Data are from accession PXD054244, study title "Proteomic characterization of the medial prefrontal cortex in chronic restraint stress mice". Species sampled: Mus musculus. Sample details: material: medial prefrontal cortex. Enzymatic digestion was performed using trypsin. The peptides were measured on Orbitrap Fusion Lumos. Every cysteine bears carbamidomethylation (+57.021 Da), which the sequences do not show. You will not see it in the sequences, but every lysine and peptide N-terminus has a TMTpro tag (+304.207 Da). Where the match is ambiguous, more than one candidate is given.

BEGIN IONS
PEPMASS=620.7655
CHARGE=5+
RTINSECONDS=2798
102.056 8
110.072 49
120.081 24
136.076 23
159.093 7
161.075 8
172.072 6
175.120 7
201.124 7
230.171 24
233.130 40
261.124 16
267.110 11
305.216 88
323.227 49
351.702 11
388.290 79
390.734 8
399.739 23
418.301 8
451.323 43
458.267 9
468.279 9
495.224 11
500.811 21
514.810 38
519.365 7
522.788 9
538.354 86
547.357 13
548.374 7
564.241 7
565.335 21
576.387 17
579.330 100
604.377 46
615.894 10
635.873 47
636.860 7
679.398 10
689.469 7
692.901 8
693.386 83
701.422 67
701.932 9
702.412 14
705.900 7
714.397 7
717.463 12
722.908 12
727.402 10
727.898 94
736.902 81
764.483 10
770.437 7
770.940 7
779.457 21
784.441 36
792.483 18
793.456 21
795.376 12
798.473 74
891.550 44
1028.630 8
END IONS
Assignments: immonium E = 102.056; immonium H = 110.072; immonium Y = 136.076; int. GN = 172.072; int. SI = 201.124; int. PY-28 = 233.130; int. PY = 261.124; int. HE = 267.110; tag ion = 305.216; y4-18^2+ = 390.734; y4^2+ = 399.739; b1 = 418.301; y1 = 451.323; int. HEID = 495.224; b7^2+ = 514.810; y2 = 538.354; int. NK = 547.357; b8^2+ = 579.330; int. GNK = 604.377; y5^2+ = 615.894; b9^2+ = 635.873; b4 = 679.398; b10^2+ = 693.386; y3 = 701.422; int. LGNK = 717.463; b11-18^2+ = 727.898; b11^2+ = 736.902; a5 = 764.483; b12-18^2+ = 784.441; b5 = 792.483; y4 = 798.473; b6 = 891.550
Candidate sequences: {"LSSSIVHEIDSILGNKPYSK": "99%"}
Molecular formula: C121[13C]21H234N28[15N]6O41
Precursor error: +3.7 ppm
Explained intensity: 72%
Protein: Voltage-gated potassium channel subunit beta-2 (Kcnab2, P62482)
Protein positions: 343-362
Taxon: Mus musculus
Observed mass: 3098.791 Da
Stretches of unproven order: I12-N15